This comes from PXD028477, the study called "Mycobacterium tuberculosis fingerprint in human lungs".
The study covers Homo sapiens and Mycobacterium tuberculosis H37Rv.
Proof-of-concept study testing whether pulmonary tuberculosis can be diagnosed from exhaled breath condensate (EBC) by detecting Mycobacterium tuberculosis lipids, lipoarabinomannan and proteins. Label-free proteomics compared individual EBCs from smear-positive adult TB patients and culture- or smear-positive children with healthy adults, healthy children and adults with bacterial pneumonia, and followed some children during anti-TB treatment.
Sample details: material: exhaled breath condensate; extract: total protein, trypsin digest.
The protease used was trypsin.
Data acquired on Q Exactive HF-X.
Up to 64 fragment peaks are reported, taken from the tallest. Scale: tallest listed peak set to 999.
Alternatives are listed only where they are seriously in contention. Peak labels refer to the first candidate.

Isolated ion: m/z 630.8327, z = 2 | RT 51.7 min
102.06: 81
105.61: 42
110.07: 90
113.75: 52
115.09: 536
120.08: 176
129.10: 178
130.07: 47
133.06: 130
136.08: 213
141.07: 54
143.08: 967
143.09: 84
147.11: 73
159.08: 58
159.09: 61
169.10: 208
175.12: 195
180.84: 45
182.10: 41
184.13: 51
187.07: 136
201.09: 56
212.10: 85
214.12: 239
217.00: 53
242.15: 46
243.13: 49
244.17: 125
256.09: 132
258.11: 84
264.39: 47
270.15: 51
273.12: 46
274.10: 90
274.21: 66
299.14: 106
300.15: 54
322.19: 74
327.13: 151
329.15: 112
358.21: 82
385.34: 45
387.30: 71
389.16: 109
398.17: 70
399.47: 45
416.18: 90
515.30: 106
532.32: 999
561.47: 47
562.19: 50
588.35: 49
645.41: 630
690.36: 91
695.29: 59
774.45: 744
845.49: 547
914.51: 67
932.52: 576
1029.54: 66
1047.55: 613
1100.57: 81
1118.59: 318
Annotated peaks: 175.12 y1; 322.19 y2; 532.32 y4; 645.41 y5; 774.45 y6; 845.49 y7; 932.52 y8; 1047.55 y9; 1118.59 y10; 143.08 b2; 214.12 b3; 329.15 b4; 416.18 b5; 515.30 y4-NH3; 914.51 y8-H2O; 1029.54 y9-H2O; 1100.57 y10-H2O; 398.17 b5-H2O; 115.09 a2; 141.07 int(SA-H2O); 159.08 int(SA); 187.07 int(AD); 201.09 int(AE); 243.13 int(EL); 256.09 int(ADS-H2O); 258.11 int(AAD); 274.10 int(ADS); 358.21 int(PLF); 102.06 imm(E); 120.08 imm(F)
Possible peptides:
- AAADSAELPLFR | 99%
Mods: none
Formula: C56H89N15O18
Explained intensity: 75%
Bonds covered: 9 of 11
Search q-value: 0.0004
Organism: Mycobacterium tuberculosis
Precursor neutral mass: 1259.651 Da